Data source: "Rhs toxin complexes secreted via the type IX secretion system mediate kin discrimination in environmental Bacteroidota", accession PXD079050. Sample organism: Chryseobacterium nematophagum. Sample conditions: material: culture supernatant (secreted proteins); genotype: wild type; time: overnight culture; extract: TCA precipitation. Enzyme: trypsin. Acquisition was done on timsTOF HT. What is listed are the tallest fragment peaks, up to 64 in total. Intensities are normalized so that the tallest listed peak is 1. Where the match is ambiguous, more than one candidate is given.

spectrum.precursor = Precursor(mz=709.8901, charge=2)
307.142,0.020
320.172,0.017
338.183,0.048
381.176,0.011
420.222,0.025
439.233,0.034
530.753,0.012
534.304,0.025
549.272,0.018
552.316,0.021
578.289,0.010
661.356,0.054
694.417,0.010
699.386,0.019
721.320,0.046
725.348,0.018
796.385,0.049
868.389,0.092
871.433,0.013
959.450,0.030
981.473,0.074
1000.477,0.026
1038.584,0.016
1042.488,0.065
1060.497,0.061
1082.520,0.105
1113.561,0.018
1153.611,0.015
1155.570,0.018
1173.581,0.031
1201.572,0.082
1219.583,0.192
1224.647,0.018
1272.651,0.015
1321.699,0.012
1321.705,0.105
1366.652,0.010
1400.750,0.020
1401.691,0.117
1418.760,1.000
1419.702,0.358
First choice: PPADGSSIAYTLVK
Probability correct: 90%
Modified residues: none | Error: +14.3 ppm | Explained intensity: 49% | Bonds covered: 10 of 13 | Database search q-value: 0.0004 | Measured neutral mass: 1417.766 Da
Annotated peaks: 1418.760 parent | 1042.488 b11-18 | 1060.497 b11 | 661.356 y13^2 | 796.385 b9 | 1173.581 b12 | 959.450 b10 | 725.348 b8 | 1155.570 b12-18 | 1224.647 y12 | 1038.584 y10 | 1153.611 y11 | 1272.651 b13 | 1321.699 y13 | 381.176 b4 | 694.417 y6